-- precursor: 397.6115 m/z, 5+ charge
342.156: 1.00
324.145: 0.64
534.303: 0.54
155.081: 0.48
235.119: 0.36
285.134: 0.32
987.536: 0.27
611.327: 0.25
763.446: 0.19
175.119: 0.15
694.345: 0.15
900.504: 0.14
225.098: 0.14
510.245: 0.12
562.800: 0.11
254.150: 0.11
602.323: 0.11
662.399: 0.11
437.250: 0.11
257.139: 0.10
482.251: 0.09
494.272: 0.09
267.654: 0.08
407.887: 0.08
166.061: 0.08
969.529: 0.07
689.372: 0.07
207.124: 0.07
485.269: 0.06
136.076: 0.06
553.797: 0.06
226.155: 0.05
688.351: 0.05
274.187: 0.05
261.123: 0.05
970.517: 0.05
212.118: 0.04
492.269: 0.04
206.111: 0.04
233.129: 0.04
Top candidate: HFGPAPGVPHSHTKPYVR (99%)
Formula: C92H134N28O22; Monoisotopic mass: 1983.0227 Da; Explained intensity: 95%; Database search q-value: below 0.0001; Residues whose order the peaks leave open: H1-F2, P4-A5, G7-V8
Ions assigned:
342.156: 1.00 b3
324.145: 0.64 b3-18
534.303: 0.54 y4
155.081: 0.48 internal GP
235.119: 0.36 internal PH
285.134: 0.32 b2
987.536: 0.27 y8
611.327: 0.25 y10(2+)
763.446: 0.19 y6
175.119: 0.15 y1
694.345: 0.15 unassigned
900.504: 0.14 y7
225.098: 0.14 internal HS
510.245: 0.12 b5
562.800: 0.11 y9(2+)
254.150: 0.11 internal PGV
602.323: 0.11 y10-18(2+)
662.399: 0.11 y5
437.250: 0.11 y3
257.139: 0.10 a2
482.251: 0.09 a5
494.272: 0.09 y8(2+)
267.654: 0.08 y4(2+)
407.887: 0.08 y10(3+)
166.061: 0.08 unassigned
969.529: 0.07 y8-18
689.372: 0.07 y12(2+)
207.124: 0.07 internal PH-28
485.269: 0.06 y8-18(2+)
136.076: 0.06 imm(Y)
553.797: 0.06 y9-18(2+)
226.155: 0.05 internal KP
688.351: 0.05 internal PHSHTK
274.187: 0.05 y2
261.123: 0.05 internal PY
970.517: 0.05 y8-17
212.118: 0.04 unassigned
492.269: 0.04 y13(3+)
206.111: 0.04 unassigned
233.129: 0.04 internal PY-28

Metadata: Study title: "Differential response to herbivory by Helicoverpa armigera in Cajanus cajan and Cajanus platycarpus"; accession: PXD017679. Species of origin: Cajanus cajan. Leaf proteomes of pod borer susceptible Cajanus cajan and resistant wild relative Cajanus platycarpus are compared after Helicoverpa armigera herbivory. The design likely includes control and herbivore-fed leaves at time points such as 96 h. Recorded for this sample: material: leaf. The proteins had been digested by trypsin. For these measurements the instrument was Q Exactive HF.